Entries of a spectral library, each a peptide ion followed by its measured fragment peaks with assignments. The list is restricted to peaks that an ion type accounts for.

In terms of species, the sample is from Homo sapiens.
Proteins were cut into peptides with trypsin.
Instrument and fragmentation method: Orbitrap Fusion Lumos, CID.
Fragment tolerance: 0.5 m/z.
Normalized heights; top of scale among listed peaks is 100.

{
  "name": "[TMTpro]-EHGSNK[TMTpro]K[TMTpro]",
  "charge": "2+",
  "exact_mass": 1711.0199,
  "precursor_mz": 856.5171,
  "mz": [406.21,433.22,434.18,451.25,452.24,571.29,628.23,639.90,715.29,812.37,829.26,830.29,847.65,883.47,997.46,1084.53,1085.61,1141.50,1142.55,1261.55,1278.57,1279.55],
  "ab": [49,15,35,100,15,31,39,74,8,19,18,6,78,9,9,12,9,37,21,20,32,32],
  "ann": ["a1","y1-H2O","b1","y1","y1 13C","b2 or y5++","b3","y6++","b4","b5-NH3","b5","b5 13C","prec-H2O++","y2","y3","y4","y4 13C","y5","y5 13C","b6","y6","y6 13C"]
}
Estimated probability: 0.99

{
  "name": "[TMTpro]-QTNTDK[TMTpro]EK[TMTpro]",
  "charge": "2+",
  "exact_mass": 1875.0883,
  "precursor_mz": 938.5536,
  "mz": [433.27,451.22,452.30,562.28,580.30,648.28,722.27,749.34,847.42,864.29,865.32,1012.49,1013.52,1127.54,1228.62,1425.57,1426.55,1443.64,1444.59],
  "ab": [18,31,6,6,9,8,10,6,5,65,35,100,33,12,10,20,13,13,11],
  "ann": ["b1 or y1-H2O","y1","y1 13C","y2-H2O","y2","b3","y7++","b4","b5-NH3","b5","b5 13C","y3","y3 13C","y4","y5","b7","b7 13C","y7","y7 13C"]
}
Estimated probability: 0.98

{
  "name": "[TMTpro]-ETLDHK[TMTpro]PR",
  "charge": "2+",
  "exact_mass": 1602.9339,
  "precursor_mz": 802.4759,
  "mz": [272.19,434.19,704.37,745.37,763.31,793.33,841.41,842.39,900.33],
  "ab": [5,7,7,4,100,25,89,30,5],
  "ann": ["y2","b1","y3","b4-H2O","b4","prec-H2O++","y4","y4 13C","b5"]
}
Estimated probability: 0.98

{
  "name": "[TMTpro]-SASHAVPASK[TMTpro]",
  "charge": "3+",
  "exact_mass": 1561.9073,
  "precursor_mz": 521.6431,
  "mz": [344.29,353.75,379.78,403.32,429.26,451.28,452.20,538.25,539.37,556.81,609.27,706.36,707.34,758.32,805.38,857.36,858.34],
  "ab": [11,28,52,3,100,9,1,6,1,2,2,78,18,2,2,13,4],
  "ann": ["b4++","y4++","b5++","y5++","b6++","y1","y1 13C","y2","y2 13C","b9++","y3","y4","y4 13C","b5","y5","b6","b6 13C"]
}
Estimated probability: 0.99